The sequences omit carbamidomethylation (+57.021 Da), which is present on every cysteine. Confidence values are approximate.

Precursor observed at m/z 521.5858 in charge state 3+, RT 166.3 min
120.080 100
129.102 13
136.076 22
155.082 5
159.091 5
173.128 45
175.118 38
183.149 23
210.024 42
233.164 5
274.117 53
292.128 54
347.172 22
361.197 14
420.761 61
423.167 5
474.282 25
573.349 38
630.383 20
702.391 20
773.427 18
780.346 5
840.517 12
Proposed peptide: WVCDTQAEVLWR
Confidence in the match: 99%
Modified residues: only the fixed ones; Elemental formula: C70H103N19O20S; Precursor error: +0.5 ppm; Share of listed intensity explained: 24%; Backbone bonds with an ion: 6 of 11; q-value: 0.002; Taxon: Pseudomonas putida; Observed mass: 1561.736 Da
Fragment assignments: immonium W 159.091, y1 175.118, y2 361.197, y3 474.282, y4 573.349, y5 702.391, y6 773.427

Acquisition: Sampled organism(s): Pseudomonas putida KT2440. Conditions of this sample: strain: PaW85 (KT2440 isogenic); material: whole cells; genotype: rluA deletion; medium: M9 glucose + casamino acids; time: mid-log phase. The sample was digested using trypsin. Recorded on LTQ Orbitrap XL.